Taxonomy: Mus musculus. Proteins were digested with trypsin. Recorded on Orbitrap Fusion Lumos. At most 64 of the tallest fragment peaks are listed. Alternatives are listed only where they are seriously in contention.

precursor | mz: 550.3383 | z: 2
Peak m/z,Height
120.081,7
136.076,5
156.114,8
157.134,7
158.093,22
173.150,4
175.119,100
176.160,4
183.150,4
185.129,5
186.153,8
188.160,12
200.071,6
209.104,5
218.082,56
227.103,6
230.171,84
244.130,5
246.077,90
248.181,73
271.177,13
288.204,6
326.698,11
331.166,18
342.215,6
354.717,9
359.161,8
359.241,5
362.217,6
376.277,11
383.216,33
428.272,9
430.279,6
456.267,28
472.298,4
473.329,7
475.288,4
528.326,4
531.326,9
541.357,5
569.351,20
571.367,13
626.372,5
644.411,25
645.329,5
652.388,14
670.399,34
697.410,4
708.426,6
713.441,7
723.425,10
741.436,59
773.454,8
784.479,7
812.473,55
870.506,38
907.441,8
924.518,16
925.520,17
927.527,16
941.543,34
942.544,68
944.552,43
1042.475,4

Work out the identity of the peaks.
[(175.119, "y1 +R"), (288.204, "y2 +L"), (359.241, "y3 +A"), (430.279, "y4 +A"), (531.326, "y5 +T"), (644.411, "y6 +L"), (773.454, "y7 +E"), (456.267, "b2 +(+229.16)-PE"), (569.351, "b3 +L"), (670.399, "b4 +T"), (741.436, "b5 +A"), (812.473, "b6 +A"), (158.093, "y1-NH3"), (271.177, "y2-NH3"), (342.215, "y3-NH3"), (652.388, "b4-H2O"), (723.425, "b5-H2O"), (428.272, "a2"), (541.357, "a3"), (713.441, "a5"), (784.479, "a6"), (244.130, "internal TAA"), (230.171, "tag ion")]

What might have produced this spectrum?
(+229.16)-PELTAALR, confident, 99%